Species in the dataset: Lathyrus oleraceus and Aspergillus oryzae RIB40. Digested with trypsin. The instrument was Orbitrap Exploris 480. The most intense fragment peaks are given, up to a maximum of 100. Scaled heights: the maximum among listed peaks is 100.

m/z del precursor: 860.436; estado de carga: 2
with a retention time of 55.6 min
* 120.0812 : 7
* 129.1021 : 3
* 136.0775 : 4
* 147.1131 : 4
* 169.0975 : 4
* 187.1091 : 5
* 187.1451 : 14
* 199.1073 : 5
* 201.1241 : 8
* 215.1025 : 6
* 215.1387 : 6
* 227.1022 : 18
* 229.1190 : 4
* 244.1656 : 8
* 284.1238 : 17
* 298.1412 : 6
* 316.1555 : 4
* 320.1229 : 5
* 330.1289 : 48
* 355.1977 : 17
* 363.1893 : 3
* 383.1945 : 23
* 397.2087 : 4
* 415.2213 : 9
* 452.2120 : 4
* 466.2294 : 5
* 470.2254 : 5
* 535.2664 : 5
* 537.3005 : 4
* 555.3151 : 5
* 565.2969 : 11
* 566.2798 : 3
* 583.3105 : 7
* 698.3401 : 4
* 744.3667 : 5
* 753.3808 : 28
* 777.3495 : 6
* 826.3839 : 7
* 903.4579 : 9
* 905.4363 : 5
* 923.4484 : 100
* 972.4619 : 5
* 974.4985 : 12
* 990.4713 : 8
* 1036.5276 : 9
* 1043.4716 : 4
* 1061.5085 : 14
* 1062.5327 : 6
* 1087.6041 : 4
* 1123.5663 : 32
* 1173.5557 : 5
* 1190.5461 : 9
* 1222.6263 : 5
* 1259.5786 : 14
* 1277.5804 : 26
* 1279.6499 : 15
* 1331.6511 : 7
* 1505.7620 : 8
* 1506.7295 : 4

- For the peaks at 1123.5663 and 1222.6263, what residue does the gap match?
  Measured gap 99.0600 versus residue mass 99.0684: a match to valine (V).

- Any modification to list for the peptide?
  No.

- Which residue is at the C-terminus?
  Lysine (K)

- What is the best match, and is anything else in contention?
  TLPEGVSIPGAYTATDK (prob. 90%)

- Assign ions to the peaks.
  y9 923.45
y11 1123.57
y15++ 753.38
internal PEGV 383.19
internal PE 227.10
internal PEG 284.12
internal SIPG 355.20
y13 1279.65
a2 187.15
y10 1036.53
y15 1505.76
internal SI 201.12
internal PEGVSI 583.31
y8 826.38
b2 215.14
internal PEGVS 470.23
internal VS 187.11
y9-H2O 905.44
y15-H2O++ 744.37
y12 1222.63
internal PE-CO 199.11
y5 535.27
y1 147.11
y6 698.34
internal LPEG 397.21
immonium Y 136.08
internal VS-H2O 169.10
y3 363.19
y1-H2O 129.10

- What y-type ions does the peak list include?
  y1, y3, y5, y6, y8, y9, y10, y11, y12, y13 and y15.

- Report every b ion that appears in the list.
  b2.